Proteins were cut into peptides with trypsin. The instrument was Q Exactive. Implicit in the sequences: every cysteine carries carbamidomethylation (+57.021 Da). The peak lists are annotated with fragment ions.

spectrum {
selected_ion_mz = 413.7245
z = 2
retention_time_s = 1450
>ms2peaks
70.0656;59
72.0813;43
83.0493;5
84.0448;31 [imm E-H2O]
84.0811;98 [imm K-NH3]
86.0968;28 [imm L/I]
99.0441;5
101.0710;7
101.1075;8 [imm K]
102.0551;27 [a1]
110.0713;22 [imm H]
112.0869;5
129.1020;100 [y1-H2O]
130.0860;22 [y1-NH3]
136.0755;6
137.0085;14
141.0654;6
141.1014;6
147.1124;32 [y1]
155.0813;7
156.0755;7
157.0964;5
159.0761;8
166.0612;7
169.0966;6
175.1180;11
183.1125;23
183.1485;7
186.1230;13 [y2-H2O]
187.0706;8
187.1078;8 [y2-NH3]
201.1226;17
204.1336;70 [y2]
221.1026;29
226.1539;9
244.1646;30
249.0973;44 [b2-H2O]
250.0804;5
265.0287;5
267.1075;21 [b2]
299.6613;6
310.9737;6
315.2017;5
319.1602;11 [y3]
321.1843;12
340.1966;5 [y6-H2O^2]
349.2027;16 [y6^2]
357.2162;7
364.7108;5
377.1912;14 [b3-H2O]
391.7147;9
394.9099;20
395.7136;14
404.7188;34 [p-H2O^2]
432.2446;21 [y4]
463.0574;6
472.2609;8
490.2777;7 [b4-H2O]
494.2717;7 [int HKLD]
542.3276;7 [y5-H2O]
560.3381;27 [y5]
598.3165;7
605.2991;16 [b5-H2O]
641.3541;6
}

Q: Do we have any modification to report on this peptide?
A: No, there is none to report.

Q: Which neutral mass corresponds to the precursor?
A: A neutral mass of 825.434 Da follows from (m/z − 1.00728) × 2.

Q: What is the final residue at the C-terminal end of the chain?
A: Lysine, symbol K.

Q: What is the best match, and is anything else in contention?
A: EHKLDGK
Match confidence: good, 85%

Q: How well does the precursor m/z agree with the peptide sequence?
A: Error 0.0 ppm vs. calculated m/z 413.7245.

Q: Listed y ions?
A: y1, y2, y3, y4, y5 and y6.